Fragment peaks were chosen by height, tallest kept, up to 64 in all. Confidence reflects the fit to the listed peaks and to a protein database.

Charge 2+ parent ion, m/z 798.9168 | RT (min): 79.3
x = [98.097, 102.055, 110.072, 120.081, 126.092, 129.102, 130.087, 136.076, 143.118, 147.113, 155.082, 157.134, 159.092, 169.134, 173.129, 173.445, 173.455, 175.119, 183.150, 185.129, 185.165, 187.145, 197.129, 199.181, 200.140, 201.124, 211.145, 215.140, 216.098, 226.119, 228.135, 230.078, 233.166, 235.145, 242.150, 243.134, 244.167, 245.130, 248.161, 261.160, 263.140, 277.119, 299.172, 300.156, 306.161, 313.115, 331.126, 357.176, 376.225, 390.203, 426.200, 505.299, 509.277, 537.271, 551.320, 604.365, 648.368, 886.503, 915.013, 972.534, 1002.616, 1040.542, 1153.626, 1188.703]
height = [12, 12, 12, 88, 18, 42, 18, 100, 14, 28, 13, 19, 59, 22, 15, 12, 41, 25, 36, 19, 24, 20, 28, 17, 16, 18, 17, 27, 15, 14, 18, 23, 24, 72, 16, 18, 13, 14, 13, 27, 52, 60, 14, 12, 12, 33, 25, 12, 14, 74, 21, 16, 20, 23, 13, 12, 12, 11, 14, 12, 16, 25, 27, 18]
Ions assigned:
y1 +K: 147.113
y5: 551.320
y9: 1040.542
y10 +L: 1153.626
b2 +DN: 230.078
b3 +T: 331.126
y1-H2O: 129.102
y1-NH3: 130.087
b3-H2O: 313.115
b4-H2O: 426.200
imm. E: 102.055
imm. F: 120.081
Possible peptides:
- DNTLLENFVSFAVK, probability 0.90
Calculated mass: 1595.8195 Da
Precursor mass error: -0.3 ppm
Bond coverage: 6 of 13
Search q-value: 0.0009
Order taken from the database: D1-N2, E6-V9, S10-V13

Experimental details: Proteomic stable isotope probing was used to identify active members of mouse cecal microbiota that assimilate carbon from glucose. Cecal microbiota were incubated anaerobically in deoxygenated M9 medium with 100% U-13C glucose, and proteins were analysed by metaproteomics to measure 13C incorporation. Conditions of this sample: organism: mouse cecal microbiota; treatment: 100% U-13C glucose labelling; medium: deoxygenated M9 medium with 0.3 g/L sodium thioglycolate; setting: anaerobic incubation. Protease: trypsin. The peptide ions were fragmented by HCD; the mass spectrometer was Orbitrap Fusion Lumos.